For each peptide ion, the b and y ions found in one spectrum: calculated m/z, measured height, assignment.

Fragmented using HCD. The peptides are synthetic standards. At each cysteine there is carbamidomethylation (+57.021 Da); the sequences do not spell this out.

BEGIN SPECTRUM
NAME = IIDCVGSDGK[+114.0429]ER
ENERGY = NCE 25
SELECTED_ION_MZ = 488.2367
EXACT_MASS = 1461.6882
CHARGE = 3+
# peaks
175.119/7 [y1] 227.175/29 [b2] 273.653/4 [y3^2] 302.164/6 [y4^2] 304.162/9 [y2] 342.202/4 [b3] 359.678/7 [y5^2] 403.194/7 [y6^2] 431.704/12 [y7^2] 481.239/15 [y8^2]
502.233/8 [b4] 546.299/6 [y3] 561.254/24 [y9^2] 603.321/27 [y4] 618.767/100 [y10^2] 658.323/2 [b6] 675.309/52 [y11^2] 718.348/27 [y5] 805.380/27 [y6] 862.401/94 [y7]
961.470/31 [y8]
END SPECTRUM

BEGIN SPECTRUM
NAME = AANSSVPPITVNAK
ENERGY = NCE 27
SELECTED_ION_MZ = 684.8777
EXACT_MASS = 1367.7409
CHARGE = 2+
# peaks
143.081/1 [b2] 257.124/4 [b3] 332.193/2 [y3] 344.156/4 [b4] 420.253/5 [y8^2] 431.188/3 [b5] 530.257/4 [b6] 532.309/3 [y5] 742.446/3 [y7] 839.499/100 [y8]
938.567/9 [y9] 1025.599/6 [y10] 1112.631/4 [y11]
END SPECTRUM

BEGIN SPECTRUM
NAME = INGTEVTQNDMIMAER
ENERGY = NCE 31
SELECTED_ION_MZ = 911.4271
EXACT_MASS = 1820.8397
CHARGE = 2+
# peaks
175.119/14 [y1] 228.134/9 [b2] 285.156/5 [b3] 304.162/4 [y2] 375.199/11 [y3] 386.203/2 [b4] 506.239/23 [y4] 515.246/2 [b5] 619.323/9 [y5] 750.364/21 [y6]
865.391/14 [y7] 979.434/30 [y8] 1107.492/34 [y9] 1208.540/100 [y10] 1307.608/44 [y11] 1436.651/21 [y12] 1537.698/5 [y13] 1594.720/13 [y14]
END SPECTRUM

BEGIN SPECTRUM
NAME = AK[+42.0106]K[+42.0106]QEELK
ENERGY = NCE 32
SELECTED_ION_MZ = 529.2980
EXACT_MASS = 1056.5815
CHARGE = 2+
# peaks
147.113/40 [y1] 242.150/32 [b2] 260.197/31 [y2] 335.182/1 [b5^2] 389.239/10 [y3] 399.703/1 [b6^2] 408.727/6 [y6^2] 412.255/39 [b3] 518.282/18 [y4] 540.314/11 [b4]
646.341/30 [y5] 669.357/11 [b5] 798.399/18 [b6] 816.446/100 [y6] 911.483/7 [b7]
END SPECTRUM

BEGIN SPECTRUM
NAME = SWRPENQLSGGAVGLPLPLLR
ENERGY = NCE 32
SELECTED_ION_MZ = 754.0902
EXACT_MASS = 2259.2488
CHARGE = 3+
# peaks
175.119/11 [y1] 249.674/2 [y4^2] 274.119/6 [b2] 288.203/4 [y2] 354.742/7 [y6^2] 430.220/8 [b3] 449.712/7 [b7^2] 498.340/20 [y4] 506.254/6 [b8^2] 549.770/4 [b9^2]
578.281/2 [b10^2] 606.791/17 [b11^2] 611.424/4 [y5] 642.310/10 [b12^2] 656.315/3 [b5] 691.844/2 [b13^2] 708.477/100 [y6] 720.355/4 [b14^2] 770.358/4 [b6] 821.561/8 [y7]
825.423/2 [b16^2] 878.582/65 [y8] 898.417/14 [b7] 977.651/14 [y9] 1011.501/12 [b8] 1048.688/2 [y10] 1098.533/4 [b9] 1105.709/3 [y11] 1155.554/3 [b10] 1162.731/7 [y12]
1212.576/5 [b11] 1249.763/9 [y13] 1283.613/16 [b12] 1382.681/2 [b13] 1439.703/8 [b14] 1552.787/3 [b15]
END SPECTRUM

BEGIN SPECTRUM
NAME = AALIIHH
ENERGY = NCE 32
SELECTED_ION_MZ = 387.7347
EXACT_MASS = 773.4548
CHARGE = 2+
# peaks
143.081/34 [b2] 156.077/100 [y1] 256.166/23 [b3] 260.156/6 [y4^2] 293.136/57 [y2] 316.698/8 [y5^2] 352.216/2 [y6^2] 369.250/2 [b4] 406.220/55 [y3] 519.304/53 [y4]
632.388/23 [y5] 703.425/4 [y6]
END SPECTRUM

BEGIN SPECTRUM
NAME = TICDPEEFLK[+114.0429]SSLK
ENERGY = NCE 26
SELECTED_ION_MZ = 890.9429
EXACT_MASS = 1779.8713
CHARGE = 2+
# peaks
147.113/6 [y1] 215.139/25 [b2] 260.197/4 [y2] 347.229/6 [y3] 375.170/19 [b3] 434.261/20 [y4] 490.197/28 [b4] 646.348/56 [y10^2] 676.399/17 [y5] 703.862/6 [y11^2]
716.292/2 [b6] 783.877/100 [y12^2] 789.483/11 [y6] 840.419/8 [y13^2] 845.335/4 [b7] 936.551/18 [y7] 992.403/4 [b8] 1065.594/14 [y8] 1105.487/3 [b9] 1194.636/5 [y9]
1291.689/90 [y10] 1347.625/6 [b10] 1406.716/37 [y11] 1566.747/27 [y12]
END SPECTRUM

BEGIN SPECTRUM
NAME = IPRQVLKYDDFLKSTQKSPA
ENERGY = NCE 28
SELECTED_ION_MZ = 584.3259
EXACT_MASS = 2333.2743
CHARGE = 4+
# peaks
187.108/94 [y2] 274.140/19 [y3] 418.279/12 [b7^2] 423.738/6 [y8^2] 499.811/6 [b8^2] 553.814/12 [y10^2] 557.324/12 [b9^2] 594.372/19 [b5] 614.838/31 [b10^2] 668.841/6 [y12^2]
687.721/44 [b17^3] 688.372/44 [b11^2] 707.456/25 [b6] 716.732/100 [b18^3] 718.373/19 [y7] 741.071/19 [y19^3] 744.914/38 [b12^2] 750.372/25 [y13^2] 808.962/6 [b13^2] 814.420/12 [y14^2]
846.468/6 [y8] 967.031/6 [b16^2]
END SPECTRUM

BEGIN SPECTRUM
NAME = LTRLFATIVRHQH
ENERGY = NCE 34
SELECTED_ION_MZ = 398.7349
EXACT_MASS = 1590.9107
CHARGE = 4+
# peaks
156.077/100 [y1] 186.124/2 [b3^2] 215.139/5 [b2] 284.135/5 [y2] 338.686/6 [y5^2] 371.240/21 [b3] 395.228/6 [y6^2] 421.194/4 [y3] 445.751/8 [y7^2] 459.934/2 [y11^3]
481.270/6 [y8^2] 484.324/7 [b4] 493.616/23 [y12^3] 508.319/4 [b9^2] 554.804/2 [y9^2] 577.295/8 [y4] 586.369/1 [b10^2] 611.346/1 [y10^2] 631.393/5 [b5] 676.364/17 [y5]
702.430/3 [b6] 789.448/5 [y6] 803.477/4 [b7] 890.495/3 [y7] 961.533/2 [y8]
END SPECTRUM